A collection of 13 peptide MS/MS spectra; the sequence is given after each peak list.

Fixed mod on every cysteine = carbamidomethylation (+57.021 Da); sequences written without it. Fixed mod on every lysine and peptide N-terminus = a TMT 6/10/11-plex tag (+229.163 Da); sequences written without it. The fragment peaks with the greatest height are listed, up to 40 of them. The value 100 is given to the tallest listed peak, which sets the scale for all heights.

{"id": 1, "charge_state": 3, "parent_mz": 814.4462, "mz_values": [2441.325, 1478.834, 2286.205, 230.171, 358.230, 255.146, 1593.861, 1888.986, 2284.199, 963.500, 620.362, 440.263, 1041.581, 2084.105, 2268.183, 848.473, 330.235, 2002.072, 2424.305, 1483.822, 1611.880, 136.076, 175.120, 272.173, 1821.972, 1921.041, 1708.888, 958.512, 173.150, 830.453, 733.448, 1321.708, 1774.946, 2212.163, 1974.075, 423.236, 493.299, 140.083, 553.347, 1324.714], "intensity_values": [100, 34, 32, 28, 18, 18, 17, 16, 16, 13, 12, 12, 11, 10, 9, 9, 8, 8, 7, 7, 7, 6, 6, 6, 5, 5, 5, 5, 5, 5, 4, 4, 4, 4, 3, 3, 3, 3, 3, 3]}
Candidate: QYVIDDYKQYNLPAPR 99%
Theoretical neutral mass: 2440.3156 Da
Protein match: Hypothetical membrane associated protein (H16_A0407, Q0KEL4)
Peak assignments:
136.076 → imm. Y
175.120 → y1
230.171 → whole tag
255.146 → y2-NH3
272.173 → y2
330.235 → a1
358.230 → b1
423.236 → y4-NH3
440.263 → y4
493.299 → a2
553.347 → y5
620.362 → b3
733.448 → b4
830.453 → y7
848.473 → b5
958.512 → y8
963.500 → b6
1478.834 → y10
1483.822 → b8
1593.861 → y11
1611.880 → b9
1708.888 → y12
1774.946 → b10
1821.972 → y13
1888.986 → b11
1921.041 → y14
1974.075 → a12
2002.072 → b12
2084.105 → y15
2441.325 → parent

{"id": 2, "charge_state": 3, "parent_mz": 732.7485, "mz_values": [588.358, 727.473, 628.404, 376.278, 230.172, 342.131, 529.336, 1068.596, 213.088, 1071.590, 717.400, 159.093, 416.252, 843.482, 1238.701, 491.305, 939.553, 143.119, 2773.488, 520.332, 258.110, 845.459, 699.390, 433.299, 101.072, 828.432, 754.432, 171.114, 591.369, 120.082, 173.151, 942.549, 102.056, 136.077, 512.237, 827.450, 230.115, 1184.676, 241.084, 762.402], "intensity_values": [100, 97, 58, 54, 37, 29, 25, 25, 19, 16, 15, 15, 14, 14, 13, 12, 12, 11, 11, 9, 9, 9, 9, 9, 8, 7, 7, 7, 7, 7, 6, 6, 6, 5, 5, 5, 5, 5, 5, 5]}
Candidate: WLVVPDELGLQEPDK 99%
Theoretical neutral mass: 2195.2244 Da
Protein match: Transcription termination/antitermination protein NusA (nusA, Q0K9B8)
Peak assignments:
101.072 → imm. Q
102.056 → imm. E
143.119 → LG-CO internal
159.093 → imm. W
171.114 → LG internal
213.088 → PD internal
230.115 → QE-CO internal
230.172 → whole tag
258.110 → QE internal
342.131 → PDE internal
376.278 → y1
416.252 → b1
491.305 → y2
512.237 → PDELG internal
529.336 → b2
588.358 → y3
628.404 → b3
699.390 → y4-H2O
717.400 → y4
727.473 → b4
827.450 → y5-H2O
828.432 → y5-NH3
845.459 → y5
939.553 → b6
1068.596 → b7
1238.701 → b9

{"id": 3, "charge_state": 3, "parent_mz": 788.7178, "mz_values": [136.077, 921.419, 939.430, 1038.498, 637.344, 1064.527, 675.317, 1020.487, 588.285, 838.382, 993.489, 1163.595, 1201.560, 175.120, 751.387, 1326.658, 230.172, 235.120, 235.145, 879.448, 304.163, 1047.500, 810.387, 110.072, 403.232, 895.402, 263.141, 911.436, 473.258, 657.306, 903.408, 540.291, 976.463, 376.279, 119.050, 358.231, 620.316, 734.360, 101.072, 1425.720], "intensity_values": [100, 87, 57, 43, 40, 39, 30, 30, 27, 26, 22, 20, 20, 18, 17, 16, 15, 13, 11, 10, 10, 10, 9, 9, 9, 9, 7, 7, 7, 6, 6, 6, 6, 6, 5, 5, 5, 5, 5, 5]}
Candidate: QDDSYTVYVANQNPHVER 99%
Theoretical neutral mass: 2363.1345 Da
Protein match: Aerobic-type carbon monoxide dehydrogenase homolog, large subunit (coxL1, Q0KEI3)
Peak assignments:
101.072 → imm. Q
110.072 → imm. H
136.077 → imm. Y
175.120 → y1
230.172 → whole tag
235.120 → PH internal
235.145 → VY-CO internal
263.141 → VY internal
304.163 → y2
358.231 → b1
403.232 → y3
473.258 → b2
540.291 → y4
588.285 → b3
620.316 → y5-NH3
637.344 → y5
657.306 → b4-H2O
675.317 → b4
734.360 → y6-NH3
751.387 → y6
810.387 → a5
838.382 → b5
879.448 → y7
911.436 → a6
921.419 → b6-H2O
939.430 → b6
976.463 → y8-NH3
993.489 → y8
1020.487 → b7-H2O
1038.498 → b7
1047.500 → y9-NH3
1064.527 → y9
1163.595 → y10
1201.560 → b8
1326.658 → y11
1425.720 → y12

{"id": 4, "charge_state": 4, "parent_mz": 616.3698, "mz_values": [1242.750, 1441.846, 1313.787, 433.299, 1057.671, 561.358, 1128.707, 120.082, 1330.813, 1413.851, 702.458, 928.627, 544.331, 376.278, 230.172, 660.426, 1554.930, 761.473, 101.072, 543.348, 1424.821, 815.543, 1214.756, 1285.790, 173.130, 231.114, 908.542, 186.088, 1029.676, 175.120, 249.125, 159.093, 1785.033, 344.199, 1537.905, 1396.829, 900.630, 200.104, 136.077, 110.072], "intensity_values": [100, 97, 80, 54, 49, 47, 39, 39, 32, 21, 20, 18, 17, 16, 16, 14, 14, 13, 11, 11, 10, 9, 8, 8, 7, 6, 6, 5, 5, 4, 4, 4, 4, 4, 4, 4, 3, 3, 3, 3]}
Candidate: KDLLEANAQIFTVQGK 99%
Theoretical neutral mass: 2461.4513 Da
Protein match: Malate dehydrogenase (mdh, Q0K8F5)
Peak assignments:
101.072 → imm. Q
120.082 → imm. F
186.088 → AN internal
200.104 → AQ internal
230.172 → whole tag
231.114 → FT-H2O internal
249.125 → FT internal
376.278 → y1
433.299 → y2
543.348 → y3-H2O
544.331 → y3-NH3
561.358 → y3
660.426 → y4
702.458 → b2
761.473 → y5
815.543 → b3
900.630 → a4
908.542 → y6
928.627 → b4
1029.676 → a5
1057.671 → b5
1128.707 → b6
1214.756 → a7
1242.750 → b7
1285.790 → a8
1313.787 → b8
1413.851 → a9
1424.821 → b9-NH3
1441.846 → b9
1537.905 → b10-NH3
1554.930 → b10
1785.033 → b12-H2O

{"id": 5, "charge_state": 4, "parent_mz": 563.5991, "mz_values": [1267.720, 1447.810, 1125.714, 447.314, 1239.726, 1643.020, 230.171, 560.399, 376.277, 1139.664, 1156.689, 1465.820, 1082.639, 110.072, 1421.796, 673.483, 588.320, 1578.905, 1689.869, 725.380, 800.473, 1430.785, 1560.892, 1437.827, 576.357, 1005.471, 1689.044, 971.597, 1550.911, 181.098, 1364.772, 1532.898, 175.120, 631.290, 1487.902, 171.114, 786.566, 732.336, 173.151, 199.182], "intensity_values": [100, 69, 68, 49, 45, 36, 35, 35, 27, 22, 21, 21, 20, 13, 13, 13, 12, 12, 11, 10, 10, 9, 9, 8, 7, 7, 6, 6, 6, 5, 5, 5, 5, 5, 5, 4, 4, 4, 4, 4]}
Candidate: AASEHKGQPTLILAK 99%
Theoretical neutral mass: 2250.3668 Da
Protein match: Pyruvate dehydrogenase E1 component (pdhA, Q59097)
Peak assignments:
110.072 → imm. H
230.171 → whole tag
376.277 → y1
447.314 → y2
560.399 → y3
588.320 → b4
673.483 → y4
725.380 → b5
786.566 → y5
1082.639 → b6
1139.664 → b7
1239.726 → a8
1267.720 → b8
1364.772 → b9
1437.827 → a10
1447.810 → b10-H2O
1465.820 → b10
1550.911 → a11
1560.892 → b11-H2O
1578.905 → b11

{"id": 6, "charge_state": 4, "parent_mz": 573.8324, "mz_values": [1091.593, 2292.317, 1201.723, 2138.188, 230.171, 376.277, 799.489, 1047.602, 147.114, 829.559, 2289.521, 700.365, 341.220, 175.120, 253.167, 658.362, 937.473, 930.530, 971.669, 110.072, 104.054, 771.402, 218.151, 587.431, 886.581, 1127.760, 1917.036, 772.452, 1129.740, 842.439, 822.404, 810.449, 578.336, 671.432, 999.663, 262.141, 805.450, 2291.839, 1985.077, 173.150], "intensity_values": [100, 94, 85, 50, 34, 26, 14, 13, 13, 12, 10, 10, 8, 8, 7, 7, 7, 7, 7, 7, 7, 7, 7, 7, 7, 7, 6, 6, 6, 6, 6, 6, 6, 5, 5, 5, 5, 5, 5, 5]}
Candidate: KIEGISDIRDESDK 99%
Theoretical neutral mass: 2291.2941 Da
Protein match: DNA gyrase subunit A (gyrA, Q0KDI5)
Peak assignments:
230.171 → whole tag
376.277 → y1
578.336 → y3
587.431 → b1
822.404 → y5
829.559 → b3
886.581 → b4
971.669 → a5
999.663 → b5
1091.593 → y7
1201.723 → b7
1917.036 → b13
2292.317 → parent

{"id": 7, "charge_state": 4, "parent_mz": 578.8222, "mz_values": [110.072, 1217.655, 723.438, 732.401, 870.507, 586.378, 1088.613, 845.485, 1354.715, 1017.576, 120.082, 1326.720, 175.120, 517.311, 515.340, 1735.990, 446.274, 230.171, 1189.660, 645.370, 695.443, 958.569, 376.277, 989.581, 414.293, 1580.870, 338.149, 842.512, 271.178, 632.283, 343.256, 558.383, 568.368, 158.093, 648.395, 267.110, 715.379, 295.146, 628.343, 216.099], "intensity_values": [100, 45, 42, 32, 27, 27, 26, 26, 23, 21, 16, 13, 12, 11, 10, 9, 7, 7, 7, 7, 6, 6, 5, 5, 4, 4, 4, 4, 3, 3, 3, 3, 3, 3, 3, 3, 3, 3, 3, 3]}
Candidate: IATAHFFAEHILSQASALR 99%
Theoretical neutral mass: 2311.2640 Da
Protein match: 3-methylmercaptopropionyl-CoA dehydrogenase (H16_A0816, Q0KDF8)
Peak assignments:
110.072 → imm. H
120.082 → imm. F
158.093 → y1-NH3
175.120 → y1
216.099 → SQ internal
230.171 → whole tag
267.110 → EH internal
271.178 → y2-NH3
295.146 → FF internal
338.149 → AEH internal
343.256 → b1
414.293 → b2
446.274 → y4
515.340 → b3
517.311 → y5
558.383 → a4
568.368 → b4-H2O
586.378 → b4
628.343 → y6-NH3
645.370 → y6
695.443 → a5
715.379 → y7-NH3
723.438 → b5
732.401 → y7
842.512 → a6
845.485 → y8
870.507 → b6
958.569 → y9
989.581 → a7
1017.576 → b7
1088.613 → b8
1189.660 → a9
1217.655 → b9
1326.720 → a10
1354.715 → b10

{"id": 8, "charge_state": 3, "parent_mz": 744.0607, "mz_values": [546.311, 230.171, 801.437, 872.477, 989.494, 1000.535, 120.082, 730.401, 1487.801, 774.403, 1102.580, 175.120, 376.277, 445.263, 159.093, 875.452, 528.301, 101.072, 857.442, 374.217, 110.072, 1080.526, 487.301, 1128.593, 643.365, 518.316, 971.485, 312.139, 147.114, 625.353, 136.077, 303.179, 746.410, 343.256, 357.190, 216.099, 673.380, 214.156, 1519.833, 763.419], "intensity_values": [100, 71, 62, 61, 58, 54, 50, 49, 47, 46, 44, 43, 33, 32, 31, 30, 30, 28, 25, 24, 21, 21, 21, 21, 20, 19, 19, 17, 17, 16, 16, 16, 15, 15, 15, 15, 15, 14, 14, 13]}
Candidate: SQTPMTNLQQAAGWIAGAR 99%
Theoretical neutral mass: 2229.1527 Da
Protein match: UDP-N-acetylmuramoyl-tripeptide--D-alanyl-D-alanine ligase (murF, Q0K6M0)
Peak assignments:
101.072 → imm. Q
159.093 → imm. W
175.120 → y1
216.099 → TN internal
230.171 → whole tag
303.179 → y3
357.190 → y4-NH3
374.217 → y4
445.263 → b2
487.301 → y5
518.316 → a3
528.301 → b3-H2O
546.311 → b3
625.353 → b4-H2O
643.365 → b4
673.380 → y6
730.401 → y7
746.410 → a5
774.403 → b5
801.437 → y8
857.442 → b6-H2O
872.477 → y9
875.452 → b6
971.485 → b7-H2O
989.494 → b7
1000.535 → y10
1102.580 → b8
1128.593 → y11

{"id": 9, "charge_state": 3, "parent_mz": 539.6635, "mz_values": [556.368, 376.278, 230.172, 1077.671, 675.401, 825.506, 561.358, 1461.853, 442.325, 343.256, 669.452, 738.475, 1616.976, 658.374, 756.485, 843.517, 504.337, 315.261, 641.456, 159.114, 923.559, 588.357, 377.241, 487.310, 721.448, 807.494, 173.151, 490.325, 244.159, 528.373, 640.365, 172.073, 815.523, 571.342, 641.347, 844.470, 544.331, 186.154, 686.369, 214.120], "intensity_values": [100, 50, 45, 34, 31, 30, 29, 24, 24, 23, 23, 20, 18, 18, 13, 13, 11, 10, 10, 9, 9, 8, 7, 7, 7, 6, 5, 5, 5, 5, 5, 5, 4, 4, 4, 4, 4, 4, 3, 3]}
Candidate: IVNISSVNGQK 99%
Theoretical neutral mass: 1615.9663 Da
Protein match: Acetoacetyl-CoA reductase (phaB, P14697)
Peak assignments:
172.073 → NG internal
214.120 → VN internal
230.172 → whole tag
244.159 → y2-NH3²⁺
315.261 → a1
343.256 → b1
376.278 → y1
442.325 → b2
487.310 → y2-NH3
504.337 → y2
528.373 → a3
544.331 → y3-NH3
556.368 → b3
561.358 → y3
641.456 → a4
658.374 → y4-NH3
669.452 → b4
675.401 → y4
738.475 → b5-H2O
756.485 → b5
815.523 → a6
825.506 → b6-H2O
843.517 → b6
844.470 → y6-NH3
1616.976 → parent

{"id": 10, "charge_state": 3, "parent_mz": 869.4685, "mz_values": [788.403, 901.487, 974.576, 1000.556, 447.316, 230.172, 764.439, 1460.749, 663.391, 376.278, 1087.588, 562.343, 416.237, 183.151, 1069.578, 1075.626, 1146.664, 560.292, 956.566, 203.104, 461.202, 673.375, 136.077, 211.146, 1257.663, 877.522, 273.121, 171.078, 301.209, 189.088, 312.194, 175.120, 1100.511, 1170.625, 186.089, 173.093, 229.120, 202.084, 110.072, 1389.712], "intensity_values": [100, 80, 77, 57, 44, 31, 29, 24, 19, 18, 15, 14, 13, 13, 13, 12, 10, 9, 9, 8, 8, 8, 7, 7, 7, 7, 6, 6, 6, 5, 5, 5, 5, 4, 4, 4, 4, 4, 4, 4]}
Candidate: ADGSLDLVSTSNAATPLTTDAK 99%
Theoretical neutral mass: 2605.3852 Da
Protein match: Superoxide dismutase (sodA, Q0KE13)
Peak assignments:
171.078 → ST-H2O internal
173.093 → AT internal
183.151 → PL-CO internal
186.089 → NA internal
189.088 → ST internal
202.084 → SN internal
203.104 → TT internal
211.146 → PL internal
229.120 → LD internal
230.172 → whole tag
273.121 → SNA internal
301.209 → b1
312.194 → TPL internal
376.278 → y1
416.237 → b2
447.316 → y2
560.292 → b4
562.343 → y3
663.391 → y4
673.375 → b5
764.439 → y5
788.403 → b6
877.522 → y6
901.487 → b7
956.566 → y7-H2O
974.576 → y7
1000.556 → b8
1069.578 → b9-H2O
1075.626 → y8
1087.588 → b9
1146.664 → y9
1170.625 → b10-H2O
1257.663 → b11-H2O
1389.712 → b12
1460.749 → b13

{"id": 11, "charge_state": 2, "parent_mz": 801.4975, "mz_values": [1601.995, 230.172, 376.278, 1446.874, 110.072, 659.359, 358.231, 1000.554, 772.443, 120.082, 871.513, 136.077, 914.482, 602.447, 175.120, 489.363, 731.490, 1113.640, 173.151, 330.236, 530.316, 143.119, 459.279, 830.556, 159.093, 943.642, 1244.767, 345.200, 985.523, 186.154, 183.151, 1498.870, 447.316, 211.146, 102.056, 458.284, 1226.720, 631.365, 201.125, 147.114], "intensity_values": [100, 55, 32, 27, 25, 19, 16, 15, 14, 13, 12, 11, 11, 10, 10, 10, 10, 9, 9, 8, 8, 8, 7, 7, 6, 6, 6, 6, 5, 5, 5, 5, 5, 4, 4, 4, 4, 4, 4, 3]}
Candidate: QTAELVELLK 99%
Theoretical neutral mass: 1600.9806 Da
Protein match: Aconitate hydratase B (acnB, Q0K3Q9)
Peak assignments:
102.056 → imm. E
230.172 → whole tag
330.236 → a1
358.231 → b1
376.278 → y1
459.279 → b2
489.363 → y2
530.316 → b3
602.447 → y3
631.365 → a4
659.359 → b4
731.490 → y4
772.443 → b5
830.556 → y5
871.513 → b6
943.642 → y6
1000.554 → b7
1113.640 → b8
1226.720 → b9
1244.767 → y9
1601.995 → parent

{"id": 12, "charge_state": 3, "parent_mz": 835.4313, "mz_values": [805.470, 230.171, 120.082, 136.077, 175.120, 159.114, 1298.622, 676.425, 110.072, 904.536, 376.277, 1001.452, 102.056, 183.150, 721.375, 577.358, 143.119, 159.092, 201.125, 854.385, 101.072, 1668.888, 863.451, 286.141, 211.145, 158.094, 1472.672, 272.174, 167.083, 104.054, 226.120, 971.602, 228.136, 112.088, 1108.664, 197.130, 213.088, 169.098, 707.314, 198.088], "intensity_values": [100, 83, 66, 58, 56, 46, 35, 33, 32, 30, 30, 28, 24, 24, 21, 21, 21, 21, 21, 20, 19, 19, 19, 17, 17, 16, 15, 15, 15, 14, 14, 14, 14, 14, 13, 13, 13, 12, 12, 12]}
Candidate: FVTVEVQSSPSIFFAGMEGSR 99%
Theoretical neutral mass: 2503.2620 Da
Protein match: Phosphoribosylformylglycinamidine synthase (purL, Q0KBH8)
Peak assignments:
101.072 → imm. Q
102.056 → imm. E
104.054 → imm. M
112.088 → imm. R-NH3
120.082 → imm. F
158.094 → y1-NH3
175.120 → y1
201.125 → VT internal
228.136 → VQ internal
230.171 → whole tag
577.358 → b3
676.425 → b4
707.314 → y7
805.470 → b5
854.385 → y8
904.536 → b6
1001.452 → y9
1298.622 → y12
1472.672 → y14

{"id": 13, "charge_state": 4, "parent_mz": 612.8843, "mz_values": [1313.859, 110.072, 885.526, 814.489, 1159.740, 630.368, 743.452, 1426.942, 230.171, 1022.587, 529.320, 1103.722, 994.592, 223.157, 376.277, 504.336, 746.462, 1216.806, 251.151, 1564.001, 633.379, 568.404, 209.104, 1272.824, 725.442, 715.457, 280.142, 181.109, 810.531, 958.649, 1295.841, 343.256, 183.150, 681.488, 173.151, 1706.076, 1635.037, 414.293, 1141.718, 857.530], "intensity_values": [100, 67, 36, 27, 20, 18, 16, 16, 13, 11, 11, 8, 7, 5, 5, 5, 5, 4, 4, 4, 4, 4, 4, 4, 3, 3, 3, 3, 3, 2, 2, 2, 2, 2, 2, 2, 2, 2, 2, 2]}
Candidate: LADTIAAHLPIKLEQK 99%
Theoretical neutral mass: 2447.5084 Da
Protein match: Lon protease (lon, Q0KBK2)
Peak assignments:
110.072 → imm. H
181.109 → AH-CO internal
209.104 → AH internal
223.157 → HL-CO internal
230.171 → whole tag
251.151 → HL internal
280.142 → AAH internal
343.256 → b1
376.277 → y1
414.293 → b2
504.336 → y2
529.320 → b3
568.404 → PIK internal
630.368 → b4
633.379 → y3
681.488 → LPIK internal
715.457 → a5
725.442 → b5-H2O
743.452 → b5
746.462 → y4
810.531 → PIKLE internal
814.489 → b6
857.530 → a7
885.526 → b7
994.592 → a8
1022.587 → b8
1103.722 → y5
1216.806 → y6
1295.841 → y7-H2O
1313.859 → y7
1426.942 → y8
1564.001 → y9
1635.037 → y10
1706.076 → y11

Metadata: In terms of species, the sample is from Cupriavidus necator H16. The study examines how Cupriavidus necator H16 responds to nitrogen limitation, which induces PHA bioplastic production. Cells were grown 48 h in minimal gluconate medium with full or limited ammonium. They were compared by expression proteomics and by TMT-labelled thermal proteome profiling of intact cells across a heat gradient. Cells lysed in urea or heated over a 30–100 °C gradient then lysed; tryptic digestion, TMT-10plex labelling for thermal profiling; nano-LC C18, 300 min gradient; Q Exactive positive mode, top-12 DDA HCD; MaxQuant search. The digesting enzyme was trypsin. Data acquired on Q Exactive. Where isotope peaks gave a fragment's charge, it was converted to its singly charged m/z.